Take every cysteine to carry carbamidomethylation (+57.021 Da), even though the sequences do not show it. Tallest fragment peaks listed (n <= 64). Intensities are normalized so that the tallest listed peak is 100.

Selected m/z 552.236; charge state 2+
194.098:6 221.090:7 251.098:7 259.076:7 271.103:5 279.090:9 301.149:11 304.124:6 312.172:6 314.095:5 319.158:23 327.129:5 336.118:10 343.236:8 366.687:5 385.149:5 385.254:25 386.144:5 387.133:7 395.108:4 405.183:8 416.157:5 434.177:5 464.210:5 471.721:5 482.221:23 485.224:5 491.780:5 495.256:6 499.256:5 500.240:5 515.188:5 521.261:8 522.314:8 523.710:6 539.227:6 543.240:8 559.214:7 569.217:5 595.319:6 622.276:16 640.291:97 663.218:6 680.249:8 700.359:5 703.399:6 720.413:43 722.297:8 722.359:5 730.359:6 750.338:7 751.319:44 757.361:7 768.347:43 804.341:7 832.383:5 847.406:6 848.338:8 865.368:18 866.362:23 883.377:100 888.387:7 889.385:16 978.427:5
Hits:
- GYDQSAYDGK: 0.99
Modified residues: none
Molecular formula: C47H66N12O19
Intensity explained: 51%
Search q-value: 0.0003
Source protein: HLA class I histocompatibility antigen, C alpha chain (HLA-C, P10321)
Residues: 136-145
Organism: Homo sapiens
Neutral mass: 1102.457 Da
Annotated peaks:
194.098 6 ?
221.090 7 b2
251.098 7 ?
259.076 7 ?
271.103 5 ?
279.090 9 ?
301.149 11 y3-H2O
304.124 6 ?
312.172 6 ?
314.095 5 ?
319.158 23 y3
327.129 5 ?
336.118 10 b3
343.236 8 ?
366.687 5 ?
385.149 5 ?
385.254 25 ?
386.144 5 ?
387.133 7 ?
395.108 4 ?
405.183 8 ?
416.157 5 ?
434.177 5 ?
464.210 5 y4-H2O
471.721 5 ?
482.221 23 y4
485.224 5 ?
491.780 5 ?
495.256 6 ?
499.256 5 ?
500.240 5 ?
515.188 5 ?
521.261 8 ?
522.314 8 ?
523.710 6 ?
539.227 6 ?
543.240 8 ?
559.214 7 ?
569.217 5 ?
595.319 6 ?
622.276 16 y6-H2O
640.291 97 y6
663.218 6 ?
680.249 8 ?
700.359 5 ?
703.399 6 ?
720.413 43 ?
722.297 8 ?
722.359 5 ?
730.359 6 ?
750.338 7 y7-H2O
751.319 44 y7-NH3
757.361 7 ?
768.347 43 y7
804.341 7 ?
832.383 5 ?
847.406 6 ?
848.338 8 ?
865.368 18 y8-H2O
866.362 23 ?
883.377 100 y8
888.387 7 ?
889.385 16 ?
978.427 5 ?

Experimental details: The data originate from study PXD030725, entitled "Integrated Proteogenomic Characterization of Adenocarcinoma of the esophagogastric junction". The sample material stems from Homo sapiens. Sample details: material: esophagogastric junction tissue. Peptides were produced with trypsin as the protease. The measurements were made on autoflex.